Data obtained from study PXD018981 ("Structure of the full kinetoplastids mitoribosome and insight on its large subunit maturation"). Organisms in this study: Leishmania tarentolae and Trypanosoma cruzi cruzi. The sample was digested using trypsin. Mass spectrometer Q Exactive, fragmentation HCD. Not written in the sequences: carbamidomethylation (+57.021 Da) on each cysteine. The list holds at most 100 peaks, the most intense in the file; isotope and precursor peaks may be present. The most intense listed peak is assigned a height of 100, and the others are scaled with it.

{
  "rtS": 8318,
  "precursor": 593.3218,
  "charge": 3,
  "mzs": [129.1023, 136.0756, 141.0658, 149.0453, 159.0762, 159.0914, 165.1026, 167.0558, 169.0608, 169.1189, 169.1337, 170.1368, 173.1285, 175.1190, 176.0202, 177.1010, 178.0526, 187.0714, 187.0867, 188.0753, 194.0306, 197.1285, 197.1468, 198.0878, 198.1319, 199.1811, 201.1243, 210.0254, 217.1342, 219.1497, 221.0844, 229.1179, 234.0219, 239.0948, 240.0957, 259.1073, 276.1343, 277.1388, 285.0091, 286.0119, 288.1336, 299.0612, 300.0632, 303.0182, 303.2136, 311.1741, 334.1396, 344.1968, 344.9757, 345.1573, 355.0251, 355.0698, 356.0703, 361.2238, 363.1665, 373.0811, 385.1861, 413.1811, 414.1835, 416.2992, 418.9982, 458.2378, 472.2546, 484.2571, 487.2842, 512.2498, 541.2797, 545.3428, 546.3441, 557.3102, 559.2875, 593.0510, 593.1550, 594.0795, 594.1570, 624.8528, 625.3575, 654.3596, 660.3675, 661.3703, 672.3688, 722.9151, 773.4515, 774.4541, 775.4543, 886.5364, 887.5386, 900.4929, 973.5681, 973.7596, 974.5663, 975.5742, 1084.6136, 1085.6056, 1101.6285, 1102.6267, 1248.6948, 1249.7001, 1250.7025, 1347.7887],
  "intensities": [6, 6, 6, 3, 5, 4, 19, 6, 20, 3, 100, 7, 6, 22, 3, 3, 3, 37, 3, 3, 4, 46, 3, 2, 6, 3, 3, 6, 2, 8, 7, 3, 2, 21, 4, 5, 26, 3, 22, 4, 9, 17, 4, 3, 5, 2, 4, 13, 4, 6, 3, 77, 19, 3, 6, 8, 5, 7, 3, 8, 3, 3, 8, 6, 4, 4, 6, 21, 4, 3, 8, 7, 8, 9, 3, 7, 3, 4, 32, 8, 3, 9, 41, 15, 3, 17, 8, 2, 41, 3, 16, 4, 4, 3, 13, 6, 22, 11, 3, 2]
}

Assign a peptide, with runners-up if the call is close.
1. EGFPVFQSILDELKR	0.99

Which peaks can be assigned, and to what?
773.4515 y6 | 973.5681 y8 | 187.0714 b2 | 660.3675 y5 | 175.1190 y1 | 1248.6948 y10 | 545.3428 y4 | 169.0608 b2-H2O | 886.5364 y7 | 974.5663 y8 M+1 | 774.4541 y6 M+1 | 344.1968 internal FPV | 1101.6285 y9 | 1249.7001 y10 M+1 | 722.9151 y12^2 | 661.3703 y5 M+1 | 472.2546 internal PVFQ | 416.2992 y3 | 559.2875 internal PVFQS | 887.5386 y7 M+1 | 624.8528 y10^2 | 413.1811 b4-H2O | 1102.6267 y9 M+1 | 363.1665 internal FQS | 345.1573 internal FQS-H2O | 159.0762 a2 | 303.2136 y2 | 546.3441 y4 M+1 | 975.5742 y8 M+2 | 487.2842 y8^2 | 512.2498 b5-H2O | 334.1396 b3 | 414.1835 b4-H2O M+1 | 625.3575 y10^2 M+1 | 1250.7025 y10 M+2 | 775.4543 y6 M+2 | 188.0753 b2 M+1 | 672.3688 internal PVFQSI

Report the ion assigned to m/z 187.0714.
m/z 187.0714 is due to b2, that is, the first 2 residues (EG), charge 1+.